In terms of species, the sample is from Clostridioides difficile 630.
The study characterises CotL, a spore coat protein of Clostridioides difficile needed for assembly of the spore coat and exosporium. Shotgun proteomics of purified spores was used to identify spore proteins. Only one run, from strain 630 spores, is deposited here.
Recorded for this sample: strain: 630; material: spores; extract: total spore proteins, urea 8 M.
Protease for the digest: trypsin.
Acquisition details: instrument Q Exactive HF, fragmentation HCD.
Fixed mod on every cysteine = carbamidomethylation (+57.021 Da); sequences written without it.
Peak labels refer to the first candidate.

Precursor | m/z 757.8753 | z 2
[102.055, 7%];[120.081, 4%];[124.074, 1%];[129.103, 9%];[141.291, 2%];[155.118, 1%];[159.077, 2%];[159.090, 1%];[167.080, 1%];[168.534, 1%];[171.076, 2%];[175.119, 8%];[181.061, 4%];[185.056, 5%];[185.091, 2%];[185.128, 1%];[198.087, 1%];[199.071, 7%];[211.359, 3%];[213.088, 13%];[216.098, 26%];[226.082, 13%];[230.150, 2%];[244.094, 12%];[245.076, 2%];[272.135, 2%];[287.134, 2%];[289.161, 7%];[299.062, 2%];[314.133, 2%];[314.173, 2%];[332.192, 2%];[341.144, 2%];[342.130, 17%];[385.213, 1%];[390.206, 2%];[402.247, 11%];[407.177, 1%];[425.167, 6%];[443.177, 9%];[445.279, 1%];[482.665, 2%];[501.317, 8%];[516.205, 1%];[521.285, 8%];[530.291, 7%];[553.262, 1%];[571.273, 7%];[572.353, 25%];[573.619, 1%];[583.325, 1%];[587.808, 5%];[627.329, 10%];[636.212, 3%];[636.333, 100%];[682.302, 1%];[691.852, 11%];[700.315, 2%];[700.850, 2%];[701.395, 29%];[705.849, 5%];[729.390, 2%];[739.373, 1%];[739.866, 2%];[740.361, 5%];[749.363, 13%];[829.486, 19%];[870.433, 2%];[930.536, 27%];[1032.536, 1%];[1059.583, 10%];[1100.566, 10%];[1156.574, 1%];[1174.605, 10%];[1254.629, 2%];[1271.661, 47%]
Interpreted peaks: 175.12 y1 +R, 289.16 y2 +N, 402.25 y3 +I, 501.32 y4 +V, 572.35 y5 +A, 701.40 y6 +E, 829.49 y7 +K, 930.54 y8 +T, 1059.58 y9 +E, 530.29 y9++, 1174.61 y10 +D, 587.81 y10++, 1271.66 y11 +P, 636.33 y11++, 700.85 y12++ +E, 244.09 b2 +NE, 341.14 b3 +P, 272.14 y2-NH3, 521.29 y9-H2O++, 1254.63 y11-NH3, 627.33 y11-H2O++, 691.85 y12-H2O++, 226.08 b2-H2O, 216.10 a2, 749.36 precursor-NH3++, 185.09 internal-PD-CO, 213.09 internal-PD, 230.15 internal-TK, 245.08 internal-DE, 342.13 internal-EPD, 443.18 internal-PDET, 571.27 internal-PDETK, 700.32 internal-PDETKE, 102.06 immonium E
Candidate: NEPDETKEAVINR
Reliability: secure, 99%
Formula: C62H103N19O25 | Monoisotopic mass: 1513.7372 Da